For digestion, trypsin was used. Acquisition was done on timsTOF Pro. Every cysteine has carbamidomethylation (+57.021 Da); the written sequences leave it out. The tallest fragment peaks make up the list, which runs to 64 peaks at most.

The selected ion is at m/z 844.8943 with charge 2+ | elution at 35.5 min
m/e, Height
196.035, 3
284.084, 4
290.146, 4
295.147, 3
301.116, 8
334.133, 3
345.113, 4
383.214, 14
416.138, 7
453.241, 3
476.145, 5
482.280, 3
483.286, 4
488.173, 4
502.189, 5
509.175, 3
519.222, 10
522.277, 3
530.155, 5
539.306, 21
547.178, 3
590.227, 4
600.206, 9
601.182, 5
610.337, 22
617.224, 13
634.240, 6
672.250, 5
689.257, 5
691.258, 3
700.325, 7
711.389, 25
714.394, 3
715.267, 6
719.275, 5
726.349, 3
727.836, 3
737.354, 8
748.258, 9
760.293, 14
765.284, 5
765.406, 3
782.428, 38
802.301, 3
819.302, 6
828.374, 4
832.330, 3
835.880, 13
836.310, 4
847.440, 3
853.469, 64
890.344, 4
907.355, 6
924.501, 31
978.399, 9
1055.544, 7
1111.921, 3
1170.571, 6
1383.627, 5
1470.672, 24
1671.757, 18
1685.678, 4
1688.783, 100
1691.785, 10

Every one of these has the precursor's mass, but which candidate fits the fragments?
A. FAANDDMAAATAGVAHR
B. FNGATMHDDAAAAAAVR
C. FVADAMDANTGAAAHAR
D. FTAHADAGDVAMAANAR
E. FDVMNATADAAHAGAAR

Candidate A.

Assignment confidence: 0.99
Interpreted peaks:
* 383.214 = y3
* 482.280 = y4
* 539.306 = y5
* 610.337 = y6
* 711.389 = y7
* 782.428 = y8
* 853.469 = y9
* 924.501 = y10
* 1055.544 = y11
* 1170.571 = y12
* 700.325 = y14²⁺
* 1470.672 = y15
* 290.146 = b3
* 519.222 = b5
* 634.240 = b6
* 765.284 = b7
* 836.310 = b8
* 907.355 = b9
* 978.399 = b10
* 295.147 = y2-NH3
* 522.277 = y5-NH3
* 765.406 = y8-NH3
* 502.189 = b5-NH3
* 617.224 = b6-NH3
* 748.258 = b7-NH3
* 819.302 = b8-NH3
* 890.344 = b9-NH3
* 835.880 = precursor-H2O²⁺
* 1688.783 = precursor
* 301.116 = internal AND
* 416.138 = internal ANDD
* 476.145 = internal NDDM